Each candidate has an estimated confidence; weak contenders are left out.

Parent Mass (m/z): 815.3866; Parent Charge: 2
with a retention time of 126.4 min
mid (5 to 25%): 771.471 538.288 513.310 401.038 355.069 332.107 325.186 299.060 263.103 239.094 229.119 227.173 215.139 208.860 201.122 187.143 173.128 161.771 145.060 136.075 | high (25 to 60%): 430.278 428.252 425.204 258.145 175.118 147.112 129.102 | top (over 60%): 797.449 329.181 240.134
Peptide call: (carb)-TIAVDFASEDIYDK, probability 0.90
Mods: carbamylation on the N-terminus | Mass error: +1.0 ppm | Bond coverage: 7 of 13 | Source protein: Very-long-chain 3-oxoacyl-CoA reductase (HSD17B12, Q53GQ0) | Position in protein: 104-117 | Organism: Homo sapiens | Measured neutral mass: 1628.759 Da
Peaks accounted for: 129.102: y1-H2O, 136.075: Imm-Y, 145.060: b1, 147.112: y1, 201.122: internal-DI-CO, 229.119: internal-DI, 240.134: b2-H2O, 258.145: b2, 263.103: internal-DF, 329.181: b3, 332.107: internal-SED, 425.204: y3, 428.252: b4, 538.288: y4

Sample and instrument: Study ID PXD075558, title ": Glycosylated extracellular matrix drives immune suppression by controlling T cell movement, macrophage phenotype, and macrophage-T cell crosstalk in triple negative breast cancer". Species of origin: Homo sapiens. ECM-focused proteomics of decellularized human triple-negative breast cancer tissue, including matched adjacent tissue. Enzyme: trypsin. Data were collected on Q Exactive.